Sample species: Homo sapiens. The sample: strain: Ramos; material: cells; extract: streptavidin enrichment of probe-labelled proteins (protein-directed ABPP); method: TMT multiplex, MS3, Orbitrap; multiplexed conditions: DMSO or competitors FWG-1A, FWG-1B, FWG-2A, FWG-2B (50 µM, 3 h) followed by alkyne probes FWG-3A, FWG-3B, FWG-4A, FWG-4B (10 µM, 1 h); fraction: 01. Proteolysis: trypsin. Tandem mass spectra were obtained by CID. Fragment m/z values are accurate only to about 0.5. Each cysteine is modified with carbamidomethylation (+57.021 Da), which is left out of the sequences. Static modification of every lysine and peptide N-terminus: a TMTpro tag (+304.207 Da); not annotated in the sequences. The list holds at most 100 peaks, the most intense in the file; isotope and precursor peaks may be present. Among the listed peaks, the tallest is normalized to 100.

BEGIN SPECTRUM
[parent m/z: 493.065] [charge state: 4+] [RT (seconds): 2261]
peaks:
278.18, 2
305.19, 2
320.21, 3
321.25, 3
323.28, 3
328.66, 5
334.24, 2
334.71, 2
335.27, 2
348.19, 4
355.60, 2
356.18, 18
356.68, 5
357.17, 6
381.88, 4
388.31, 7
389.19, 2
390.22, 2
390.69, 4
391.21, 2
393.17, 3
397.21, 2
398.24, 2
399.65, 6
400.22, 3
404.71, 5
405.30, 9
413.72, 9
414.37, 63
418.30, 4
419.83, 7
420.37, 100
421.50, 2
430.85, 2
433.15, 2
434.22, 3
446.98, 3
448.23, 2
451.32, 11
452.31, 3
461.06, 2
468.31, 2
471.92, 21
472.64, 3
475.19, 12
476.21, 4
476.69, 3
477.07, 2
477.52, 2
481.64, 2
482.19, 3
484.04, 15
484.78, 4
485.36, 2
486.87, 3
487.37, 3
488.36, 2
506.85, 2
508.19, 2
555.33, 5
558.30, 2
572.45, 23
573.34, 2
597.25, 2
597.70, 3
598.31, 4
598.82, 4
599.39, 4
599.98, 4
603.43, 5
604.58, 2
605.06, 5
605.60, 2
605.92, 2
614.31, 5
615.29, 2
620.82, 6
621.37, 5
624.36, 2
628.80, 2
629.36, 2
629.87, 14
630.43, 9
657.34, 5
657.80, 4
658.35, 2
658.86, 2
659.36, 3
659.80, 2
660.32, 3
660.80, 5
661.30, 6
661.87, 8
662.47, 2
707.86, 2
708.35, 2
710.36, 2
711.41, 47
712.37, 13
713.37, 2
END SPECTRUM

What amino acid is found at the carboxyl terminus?
Lysine, symbol K.

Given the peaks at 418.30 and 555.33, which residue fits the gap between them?
With a residue mass of 137.06, histidine (H) matches the gap of 137.03.

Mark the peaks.
451.32 y1 +K, 711.41 y3 +PY, 356.18 y3²⁺, 572.45 y4²⁺ +K, 418.30 b1 +I, 555.33 b2 +H, 413.72 b5²⁺ +TGI, 629.87 b6²⁺ +K, 420.37 b6³⁺, 452.31 y1 iso1, 712.37 y3 iso1

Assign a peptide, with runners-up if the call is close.
IHTGIKPYK (highly likely) or LHTGIKPYK (less likely)

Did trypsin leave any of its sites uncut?
No site was missed.

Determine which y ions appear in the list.
y1, y3 and y4.

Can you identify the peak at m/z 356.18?
m/z 356.18 is identified as y3²⁺, representing the last 3 residues (PYK), charge 2+.